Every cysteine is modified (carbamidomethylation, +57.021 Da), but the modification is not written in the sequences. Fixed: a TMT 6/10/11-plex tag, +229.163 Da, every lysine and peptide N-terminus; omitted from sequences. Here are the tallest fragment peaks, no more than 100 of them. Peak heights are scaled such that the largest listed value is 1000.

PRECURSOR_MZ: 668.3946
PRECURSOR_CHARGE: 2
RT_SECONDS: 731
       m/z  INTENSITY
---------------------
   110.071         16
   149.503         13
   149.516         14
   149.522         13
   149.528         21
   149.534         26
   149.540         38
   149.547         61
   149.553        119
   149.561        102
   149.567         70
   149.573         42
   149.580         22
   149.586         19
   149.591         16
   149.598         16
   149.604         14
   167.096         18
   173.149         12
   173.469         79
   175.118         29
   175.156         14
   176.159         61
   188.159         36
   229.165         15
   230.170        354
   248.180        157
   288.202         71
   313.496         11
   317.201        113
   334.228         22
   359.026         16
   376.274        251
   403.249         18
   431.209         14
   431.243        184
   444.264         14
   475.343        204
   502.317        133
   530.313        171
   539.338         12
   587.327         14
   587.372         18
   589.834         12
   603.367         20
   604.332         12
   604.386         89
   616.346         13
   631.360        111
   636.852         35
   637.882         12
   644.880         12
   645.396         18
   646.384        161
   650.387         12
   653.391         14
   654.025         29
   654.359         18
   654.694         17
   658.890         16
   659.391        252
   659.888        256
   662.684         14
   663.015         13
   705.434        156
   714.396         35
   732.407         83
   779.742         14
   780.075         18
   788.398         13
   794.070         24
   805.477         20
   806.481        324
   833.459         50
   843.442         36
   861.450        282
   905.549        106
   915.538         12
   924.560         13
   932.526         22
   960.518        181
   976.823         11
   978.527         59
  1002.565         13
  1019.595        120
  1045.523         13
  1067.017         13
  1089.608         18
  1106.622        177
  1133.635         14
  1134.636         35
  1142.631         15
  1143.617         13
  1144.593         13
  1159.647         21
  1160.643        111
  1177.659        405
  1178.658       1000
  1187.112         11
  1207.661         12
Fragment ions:
ion	m/z
y1 +K	376.274
y2 +V	475.343
y3 +E	604.386
y4 +T	705.434
y5 +T	806.481
y6 +V	905.549
y7 +N	1019.595
b1 +S	317.201
b2 +N	431.243
b3 +V	530.313
b4 +T	631.360
b5 +T	732.407
b6 +E	861.450
b7 +V	960.518
y7-NH3	1002.565
b5-H2O	714.396
b6-H2O	843.442
a2	403.249
a3	502.317
a4	603.367
a6	833.459
a7	932.526
parent-H2O^2	659.391
parent-NH3^2	659.888
tag ion	230.170
What it could be:
1. SNVTTEVK, probability 99%
Modifications: only the fixed ones; Formula: C52[13C]8H104N12[15N]2O19; Cleavages seen: 7 of 7; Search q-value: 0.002; Source protein: Elongation factor 1-alpha (CTHT_0012210, G0S136); Residues: 282-289; Measured neutral mass: 1334.775 Da; Termini: one end was not made by the enzyme; Residues whose order the peaks leave open: none

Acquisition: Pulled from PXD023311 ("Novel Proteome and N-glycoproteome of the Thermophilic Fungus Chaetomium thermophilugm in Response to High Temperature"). Taxonomy: Thermochaetoides thermophila. Recorded for this sample: strain: CGMCC 3.17990; material: mycelium; medium: CCM medium; time: 3 days growth; temperature: 30, 50 and 55 °C mixed in one TMT set; fraction: 16. For digestion, trypsin was used. Instrument: Q Exactive Plus, HCD.